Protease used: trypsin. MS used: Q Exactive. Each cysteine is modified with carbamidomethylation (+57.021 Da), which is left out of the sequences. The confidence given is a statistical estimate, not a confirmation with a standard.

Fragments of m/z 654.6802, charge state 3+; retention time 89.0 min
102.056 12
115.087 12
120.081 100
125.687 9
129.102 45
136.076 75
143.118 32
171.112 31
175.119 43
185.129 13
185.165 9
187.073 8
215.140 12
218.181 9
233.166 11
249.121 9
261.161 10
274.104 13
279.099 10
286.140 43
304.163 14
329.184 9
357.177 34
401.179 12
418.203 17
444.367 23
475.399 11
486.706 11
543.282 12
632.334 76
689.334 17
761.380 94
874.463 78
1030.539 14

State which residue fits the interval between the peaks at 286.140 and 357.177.
The match is alanine (A): gap 71.037, residue mass 71.037.

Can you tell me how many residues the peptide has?
Number of residues: 18.

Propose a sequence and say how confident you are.
GDIAVLFTDGVIETLNER
ID confidence: 0.99
Not ruled out: n/a

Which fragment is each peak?
102.056 E immonium, 120.081 F immonium, 143.118 internal-AV-CO, 171.112 internal-AV, 175.119 y1, 185.129 internal-IA, 215.140 internal-TL, 233.166 internal-LF-CO, 249.121 internal-FT, 261.161 internal-LF, 274.104 internal-TDG, 286.140 b3, 304.163 y2, 329.184 a4, 357.177 b4, 401.179 y3-NH3, 418.203 y3, 632.334 y5, 761.380 y6, 874.463 y7

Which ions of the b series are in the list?
b3 and b4.

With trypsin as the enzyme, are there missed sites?
No site was missed.

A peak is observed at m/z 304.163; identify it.
The ion at m/z 304.163 is y2, corresponding to the last 2 residues (ER), charge 1+.